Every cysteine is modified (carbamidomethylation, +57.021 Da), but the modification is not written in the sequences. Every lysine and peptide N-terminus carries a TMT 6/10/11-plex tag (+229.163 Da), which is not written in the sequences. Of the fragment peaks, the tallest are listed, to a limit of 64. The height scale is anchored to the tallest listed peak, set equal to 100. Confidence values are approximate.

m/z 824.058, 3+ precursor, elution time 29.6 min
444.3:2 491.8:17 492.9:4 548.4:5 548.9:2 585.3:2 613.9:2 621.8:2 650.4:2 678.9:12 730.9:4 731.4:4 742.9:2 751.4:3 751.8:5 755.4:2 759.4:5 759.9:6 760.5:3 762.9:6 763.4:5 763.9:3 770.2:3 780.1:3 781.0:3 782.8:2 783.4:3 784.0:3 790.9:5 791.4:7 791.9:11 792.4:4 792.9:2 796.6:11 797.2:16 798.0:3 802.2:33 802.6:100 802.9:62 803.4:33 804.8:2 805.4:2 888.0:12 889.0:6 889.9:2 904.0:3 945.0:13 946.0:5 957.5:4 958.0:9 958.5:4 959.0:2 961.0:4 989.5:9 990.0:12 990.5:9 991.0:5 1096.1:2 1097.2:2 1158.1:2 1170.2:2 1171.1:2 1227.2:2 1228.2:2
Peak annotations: 491.8 y(4), 790.9 y(7) +P[+15.9949]GE, 888.0 y(8) +P, 945.0 y(9) +G, 1170.2 y(11) +PQ, 1227.2 y(12) +G, 958.0 y(19)^2, 797.2 b(6), 1096.1 b(9) +P[+15.9949]GE, 650.4 b(11)^2 +M[+15.9949]G, 791.9 b(14)^2 +PQG, 990.0 b(18)^2, 780.1 b(6)-17, 678.9 y(13)-17^2 or y(13)-18^2, 492.9 y(4) isotope, 798.0 b(6) isotope, 889.0 y(8) isotope, 946.0 y(9) isotope, 1097.2 b(9) isotope, 1171.1 y(11) isotope, 1228.2 y(12) isotope
Likeliest peptide: RGP[+15.9949]P[+15.9949]GAP[+15.9949]GEM[+15.9949]GPQGPP[+15.9949]GEP[+15.9949]GFR
Confidence: 35%
Measured neutral mass: 2469.152 Da

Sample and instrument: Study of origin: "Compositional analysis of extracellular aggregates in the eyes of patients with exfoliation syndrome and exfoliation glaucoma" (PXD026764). The sample comes from Homo sapiens. Protein cleavage by trypsin. Fragmentation: CID; instrument: Orbitrap Fusion. Fragments were measured at unit resolution, so match them within 0.5 m/z.